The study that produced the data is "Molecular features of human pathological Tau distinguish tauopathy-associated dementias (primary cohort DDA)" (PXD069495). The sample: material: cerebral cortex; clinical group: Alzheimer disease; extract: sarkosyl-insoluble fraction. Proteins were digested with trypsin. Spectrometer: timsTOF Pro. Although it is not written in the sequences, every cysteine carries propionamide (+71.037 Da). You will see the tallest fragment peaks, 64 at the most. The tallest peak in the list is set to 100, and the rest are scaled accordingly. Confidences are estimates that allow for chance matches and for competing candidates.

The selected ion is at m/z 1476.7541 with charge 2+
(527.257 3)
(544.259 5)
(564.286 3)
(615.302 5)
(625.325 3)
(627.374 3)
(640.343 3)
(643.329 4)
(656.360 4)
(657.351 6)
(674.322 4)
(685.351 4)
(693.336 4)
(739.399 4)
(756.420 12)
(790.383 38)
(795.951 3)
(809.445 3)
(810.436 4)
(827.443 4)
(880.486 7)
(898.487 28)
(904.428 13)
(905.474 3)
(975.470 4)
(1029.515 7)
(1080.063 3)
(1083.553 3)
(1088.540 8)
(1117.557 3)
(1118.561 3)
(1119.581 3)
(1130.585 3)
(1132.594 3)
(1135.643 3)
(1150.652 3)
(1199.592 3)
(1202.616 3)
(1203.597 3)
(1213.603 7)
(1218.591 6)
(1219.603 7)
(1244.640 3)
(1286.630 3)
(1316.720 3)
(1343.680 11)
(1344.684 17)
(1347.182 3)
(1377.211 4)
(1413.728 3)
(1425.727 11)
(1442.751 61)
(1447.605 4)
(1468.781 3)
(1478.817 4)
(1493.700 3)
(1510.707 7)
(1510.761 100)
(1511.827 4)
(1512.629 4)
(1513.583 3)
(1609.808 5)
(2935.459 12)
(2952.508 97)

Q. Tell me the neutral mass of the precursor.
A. 2951.494 Da; that is (m/z − 1.00728) times 2.

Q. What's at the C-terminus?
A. That is arginine (R).

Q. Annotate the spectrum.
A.
y4 564.29
y5 693.34
y6 790.38
y7 904.43
y8 975.47
y9 1088.54
y12 1413.73
y13 1510.76
y14 1609.81
b5 544.26
b6 657.35
b7 756.42
b8 827.44
b9 898.49
b10 1029.52
b13 1343.68
b14 1442.75
y10-H2O 1199.59
b8-H2O 809.45
b9-H2O 880.49
b14-NH3 1425.73
parent 2952.51
b13 iso1 1344.68

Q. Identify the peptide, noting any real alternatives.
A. EAIETIVAAMSNLVPPVELANPENQFR
Conf.: very high, 98%

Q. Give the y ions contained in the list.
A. y4, y5, y6, y7, y8, y9, y12, y13 and y14.

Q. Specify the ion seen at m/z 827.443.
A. m/z 827.443, ion b8, the first 8 residues (EAIETIVA), charge 1+.